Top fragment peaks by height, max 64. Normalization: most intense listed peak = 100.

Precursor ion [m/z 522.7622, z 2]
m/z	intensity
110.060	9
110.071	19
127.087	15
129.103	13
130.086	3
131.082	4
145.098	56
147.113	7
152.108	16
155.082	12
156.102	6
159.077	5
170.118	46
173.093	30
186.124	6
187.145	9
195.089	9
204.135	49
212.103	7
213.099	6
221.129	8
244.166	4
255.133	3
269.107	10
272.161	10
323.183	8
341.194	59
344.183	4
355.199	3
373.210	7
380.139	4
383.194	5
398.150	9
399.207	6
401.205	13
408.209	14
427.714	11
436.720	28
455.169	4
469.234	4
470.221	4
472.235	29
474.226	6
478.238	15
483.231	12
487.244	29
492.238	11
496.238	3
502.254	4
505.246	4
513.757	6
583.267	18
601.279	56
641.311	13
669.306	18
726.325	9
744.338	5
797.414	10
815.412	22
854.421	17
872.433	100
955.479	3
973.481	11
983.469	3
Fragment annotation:
147.11 → y1
204.14 → y2
341.19 → y3
472.24 → y4
601.28 → y5
815.41 → y6
408.21 → y6++
872.43 → y7
436.72 → y7++
973.48 → y8
487.24 → y8++
173.09 → b2
129.10 → y1-H2O
130.09 → y1-NH3
186.12 → y2-H2O
323.18 → y3-H2O
583.27 → y5-H2O
399.21 → y6-H2O++
854.42 → y7-H2O
427.71 → y7-H2O++
955.48 → y8-H2O
478.24 → y8-H2O++
155.08 → b2-H2O
212.10 → b3-H2O
145.10 → a2
513.76 → precursor-H2O++
131.08 → int. TG-CO
159.08 → int. TG
195.09 → int. HG
244.17 → int. GK[hydroxyisobutyryl]-CO
269.11 → int. MH
272.16 → int. GK[hydroxyisobutyryl]
344.18 → int. K[hydroxyisobutyryl]E
355.20 → int. TGK[hydroxyisobutyryl]-H2O
373.21 → int. TGK[hydroxyisobutyryl]
380.14 → int. EMH-H2O
383.19 → int. GK[hydroxyisobutyryl]E-H2O
398.15 → int. EMH
401.21 → int. GK[hydroxyisobutyryl]E
455.17 → int. EMHG
502.25 → int. TGK[hydroxyisobutyryl]E
110.07 → imm(H)
Plausible peptides:
#1 ATGK[hydroxyisobutyryl]EMHGK - good
Modified residues: hydroxyisobutyrylation on K4
Formula: C43H73N13O15S
Theoretical neutral mass: 1043.5070 Da
Precursor error: +2.7 ppm
Matched intensity: 77%
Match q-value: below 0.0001
Species: Mus musculus
Stretches of unproven order: none

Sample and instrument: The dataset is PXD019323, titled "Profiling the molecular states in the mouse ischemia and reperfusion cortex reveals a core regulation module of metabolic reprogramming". Source species: Mus musculus. Digestion was done with trypsin. Fragment spectra were generated by HCD and measured on Q Exactive Plus.